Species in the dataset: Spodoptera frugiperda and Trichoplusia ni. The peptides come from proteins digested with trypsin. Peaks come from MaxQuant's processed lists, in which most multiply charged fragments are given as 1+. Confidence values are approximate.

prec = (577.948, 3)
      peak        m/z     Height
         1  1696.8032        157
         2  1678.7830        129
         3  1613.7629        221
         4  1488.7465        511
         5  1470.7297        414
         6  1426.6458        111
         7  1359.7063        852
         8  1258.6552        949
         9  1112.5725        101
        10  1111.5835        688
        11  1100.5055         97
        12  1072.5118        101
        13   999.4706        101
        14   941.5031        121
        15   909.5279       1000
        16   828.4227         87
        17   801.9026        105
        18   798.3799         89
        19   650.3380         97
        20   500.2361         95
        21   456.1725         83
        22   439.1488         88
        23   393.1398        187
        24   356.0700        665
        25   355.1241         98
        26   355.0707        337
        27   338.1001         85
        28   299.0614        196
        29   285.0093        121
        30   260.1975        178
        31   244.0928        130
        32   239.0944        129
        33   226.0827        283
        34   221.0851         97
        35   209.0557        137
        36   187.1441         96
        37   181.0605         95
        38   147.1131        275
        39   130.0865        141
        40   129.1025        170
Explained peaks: 147.1131 y1; 260.1975 y2; 187.1441 y3(2+); 909.5279 y7; 1111.5835 y9; 1258.6552 y10; 1359.7063 y11; 1488.7465 y12; 801.9026 y13(2+); 244.0928 b2; 129.1025 y1-H2O; 130.0865 y1-NH3; 1470.7297 y12-H2O; 226.0827 b2-H2O; 355.1241 b3-H2O; 456.1725 b4-H2O
Candidates, best first:
1) ENETFSDHRENILK - 99%
Chemical formula: C73H114N22O27; Theoretical neutral mass: 1730.8224 Da; Backbone bonds with an ion: 9 of 13